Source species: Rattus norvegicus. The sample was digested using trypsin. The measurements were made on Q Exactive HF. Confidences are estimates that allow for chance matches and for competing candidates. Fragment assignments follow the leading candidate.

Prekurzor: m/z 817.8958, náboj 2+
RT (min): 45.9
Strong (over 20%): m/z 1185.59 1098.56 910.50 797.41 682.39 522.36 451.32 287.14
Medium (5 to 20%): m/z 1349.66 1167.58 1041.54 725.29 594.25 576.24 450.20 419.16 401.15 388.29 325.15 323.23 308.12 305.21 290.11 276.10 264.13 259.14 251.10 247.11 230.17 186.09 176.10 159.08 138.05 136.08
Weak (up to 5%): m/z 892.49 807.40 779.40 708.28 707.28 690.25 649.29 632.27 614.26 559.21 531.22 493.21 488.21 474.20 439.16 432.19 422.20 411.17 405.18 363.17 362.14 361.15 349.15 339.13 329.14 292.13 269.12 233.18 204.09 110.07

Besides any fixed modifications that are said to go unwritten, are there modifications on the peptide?
Yes. To report: carbamidomethylation on C10 and a TMTpro tag on K12.

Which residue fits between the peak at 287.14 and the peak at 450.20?
Subtraction gives 163.06, which matches the residue mass of tyrosine (Y) (163.06).

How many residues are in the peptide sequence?
It has 12 residues.

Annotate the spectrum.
{"immonium Y": 136.08, "b(2)": 159.08, "int(GQ)": 186.09, "int(YS)": 251.10, "a(3)": 259.14, "int(QY-CO)": 264.13, "b(3)-H2O": 269.12, "int(SGM)": 276.10, "b(3)": 287.14, "int(YSG-H2O)": 290.11, "int(QY)": 292.13, "cleaved tag": 305.21, "int(YSG)": 308.12, "int(GQY)": 349.15, "a(4)": 422.20, "b(4)-H2O": 432.19, "int(YSGM)": 439.16, "b(4)": 450.20, "y(1)": 451.32, "y(2)": 522.36, "b(6)-H2O": 576.24, "b(6)": 594.25, "y(3)": 682.39, "b(7)-H2O": 707.28, "b(7)": 725.29, "y(4)-H2O": 779.40, "y(4)": 797.41, "y(5)-H2O": 892.49, "y(5)": 910.50, "y(6)": 1041.54, "y(7)": 1098.56, "y(8)-H2O": 1167.58, "y(8)": 1185.59}

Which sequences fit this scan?
TGQYSGMLDC[+57.0215]AK[+304.2071]
Match probability: 99%

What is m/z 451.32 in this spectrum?
The peak at m/z 451.32 comes from y(1), that is, the last residue (K), charge 1+.